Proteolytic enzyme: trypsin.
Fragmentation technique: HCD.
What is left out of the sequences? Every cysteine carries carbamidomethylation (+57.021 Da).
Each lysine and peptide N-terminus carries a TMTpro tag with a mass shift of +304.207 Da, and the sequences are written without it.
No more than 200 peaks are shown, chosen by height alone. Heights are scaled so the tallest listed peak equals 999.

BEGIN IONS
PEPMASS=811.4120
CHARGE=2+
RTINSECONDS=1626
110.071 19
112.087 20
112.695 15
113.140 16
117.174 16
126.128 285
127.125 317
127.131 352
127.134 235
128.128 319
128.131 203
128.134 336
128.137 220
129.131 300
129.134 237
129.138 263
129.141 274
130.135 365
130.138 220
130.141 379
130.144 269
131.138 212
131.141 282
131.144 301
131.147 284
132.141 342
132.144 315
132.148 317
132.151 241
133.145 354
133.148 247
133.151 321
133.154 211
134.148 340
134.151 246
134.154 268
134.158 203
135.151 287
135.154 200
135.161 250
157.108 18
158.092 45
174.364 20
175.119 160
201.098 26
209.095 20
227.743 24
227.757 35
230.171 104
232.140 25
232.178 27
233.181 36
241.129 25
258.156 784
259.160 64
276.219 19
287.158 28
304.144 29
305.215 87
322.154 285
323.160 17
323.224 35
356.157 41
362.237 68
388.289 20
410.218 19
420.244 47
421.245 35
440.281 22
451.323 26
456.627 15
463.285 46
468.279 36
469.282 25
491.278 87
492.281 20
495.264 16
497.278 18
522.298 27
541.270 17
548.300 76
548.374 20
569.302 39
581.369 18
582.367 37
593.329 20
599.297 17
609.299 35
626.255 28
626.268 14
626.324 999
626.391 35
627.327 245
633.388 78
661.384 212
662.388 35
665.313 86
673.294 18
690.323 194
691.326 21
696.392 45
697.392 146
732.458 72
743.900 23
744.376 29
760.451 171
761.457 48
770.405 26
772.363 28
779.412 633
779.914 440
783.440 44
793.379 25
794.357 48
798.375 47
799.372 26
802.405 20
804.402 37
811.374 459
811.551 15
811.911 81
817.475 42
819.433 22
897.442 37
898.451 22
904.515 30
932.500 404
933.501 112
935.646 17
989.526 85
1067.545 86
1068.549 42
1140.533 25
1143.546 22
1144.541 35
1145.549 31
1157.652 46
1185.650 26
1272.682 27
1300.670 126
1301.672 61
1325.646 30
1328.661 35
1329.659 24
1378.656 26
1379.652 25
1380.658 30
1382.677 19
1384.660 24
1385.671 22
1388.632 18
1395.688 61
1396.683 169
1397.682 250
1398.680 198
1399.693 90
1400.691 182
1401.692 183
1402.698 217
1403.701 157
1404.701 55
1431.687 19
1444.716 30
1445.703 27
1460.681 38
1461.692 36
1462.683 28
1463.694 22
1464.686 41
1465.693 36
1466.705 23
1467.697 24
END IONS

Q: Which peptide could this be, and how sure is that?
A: GEGLVGDGPVDM(+15.99)R
ID confidence: 99%

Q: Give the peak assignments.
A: 112.087 [imm R-NH3], 126.128 [tag reporter], 127.125 [tag reporter], 127.131 [tag reporter], 127.134 [tag reporter], 128.128 [tag reporter], 128.131 [tag reporter], 128.134 [tag reporter], 128.137 [tag reporter], 129.131 [tag reporter], 129.134 [tag reporter], 129.138 [tag reporter], 129.141 [tag reporter], 130.135 [tag reporter], 130.138 [tag reporter], 130.141 [tag reporter], 130.144 [tag reporter], 131.138 [tag reporter], 131.141 [tag reporter], 131.144 [tag reporter], 131.147 [tag reporter], 132.141 [tag reporter], 132.144 [tag reporter], 132.148 [tag reporter], 132.151 [tag reporter], 133.145 [tag reporter], 133.148 [tag reporter], 133.151 [tag reporter], 133.154 [tag reporter], 134.148 [tag reporter], 134.151 [tag reporter], 134.154 [tag reporter], 134.158 [tag reporter], 135.151 [tag reporter], 135.154 [tag reporter], 135.161 [tag reporter], 157.108 [y1-H2O], 158.092 [y1-NH3], 175.119 [y1], 258.156 [y2-CH4SO], 259.160 [y2-CH4SO iso1], 304.144 [y2-H2O], 305.215 [whole tag], 322.154 [y2], 323.160 [y2 iso1], 362.237 [b1], 463.285 [a2], 491.278 [b2], 492.281 [b2 iso1], 548.300 [b3], 569.302 [y5-CH4SO], 626.324 [y6-CH4SO], 627.327 [y6-CH4SO iso1], 633.388 [a4], 661.384 [b4], 662.388 [b4 iso1], 673.294 [y6-NH3], 690.323 [y6], 691.326 [y6 iso1], 732.458 [a5], 760.451 [b5], 761.457 [b5 iso1], 779.412 [parent-CH4SO++], 779.914 [parent-CH4SO++ iso1], 798.375 [y8-CH4SO], 799.372 [y8-CH4SO iso1], 802.405 [parent-H2O++], 817.475 [b6], 897.442 [y9-CH4SO], 898.451 [y9-CH4SO iso1], 932.500 [b7], 933.501 [b7 iso1], 989.526 [b8], 1067.545 [y11-CH4SO], 1068.549 [y11-CH4SO iso1], 1157.652 [a10], 1185.650 [b10], 1272.682 [a11], 1300.670 [b11], 1301.672 [b11 iso1]